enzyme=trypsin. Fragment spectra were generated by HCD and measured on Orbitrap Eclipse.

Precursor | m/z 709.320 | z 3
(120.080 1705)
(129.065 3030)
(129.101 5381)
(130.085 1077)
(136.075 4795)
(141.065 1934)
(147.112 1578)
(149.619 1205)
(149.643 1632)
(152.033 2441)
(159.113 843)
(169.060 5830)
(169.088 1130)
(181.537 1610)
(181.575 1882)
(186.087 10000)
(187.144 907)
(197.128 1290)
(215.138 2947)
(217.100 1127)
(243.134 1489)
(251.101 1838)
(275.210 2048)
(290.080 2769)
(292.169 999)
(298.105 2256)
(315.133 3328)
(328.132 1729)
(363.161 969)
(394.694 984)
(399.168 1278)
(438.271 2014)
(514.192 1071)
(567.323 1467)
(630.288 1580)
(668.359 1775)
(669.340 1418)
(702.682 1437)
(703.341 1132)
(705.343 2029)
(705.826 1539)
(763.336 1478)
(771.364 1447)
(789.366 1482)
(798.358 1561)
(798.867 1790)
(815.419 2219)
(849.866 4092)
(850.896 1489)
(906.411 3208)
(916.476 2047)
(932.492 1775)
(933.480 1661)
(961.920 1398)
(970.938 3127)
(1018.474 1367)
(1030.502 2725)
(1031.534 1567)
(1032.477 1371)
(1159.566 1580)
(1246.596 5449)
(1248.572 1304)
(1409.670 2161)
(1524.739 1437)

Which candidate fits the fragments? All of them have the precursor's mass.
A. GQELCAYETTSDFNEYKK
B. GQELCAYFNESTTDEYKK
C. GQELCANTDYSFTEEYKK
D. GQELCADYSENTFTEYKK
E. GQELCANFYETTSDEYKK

Answer: D, GQELCADYSENTFTEYKK. Count of matched b and y ions: 11 for A, 10 for B, 11 for C, 18 for D and 11 for E.

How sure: 99%
Assignments: 120.080 (F immonium), 129.101 (y1-H2O+), 130.085 (y1-NH3+), 136.075 (Y immonium), 147.112 (y1+), 169.060 (b2-NH3+), 186.087 (b2+), 215.138 (internal-EL-CO), 217.100 (internal-LC), 243.134 (internal-EL), 251.101 (internal-YS), 275.210 (y2+), 290.080 (internal-CAD), 298.105 (b3-NH3+), 315.133 (b3+), 438.271 (y3+), 514.192 (b5-NH3+), 567.323 (y4+), 668.359 (y5+), 705.343 (y11++), 789.366 (y13-H2O++), 798.358 (y13++), 798.867 (y13++ M+1), 815.419 (y6+), 849.866 (y14++), 906.411 (y15++), 916.476 (y7+), 961.920 (y16-H2O++), 970.938 (y16++), 1030.502 (y8+), 1159.566 (y9+), 1246.596 (y10+), 1409.670 (y11+)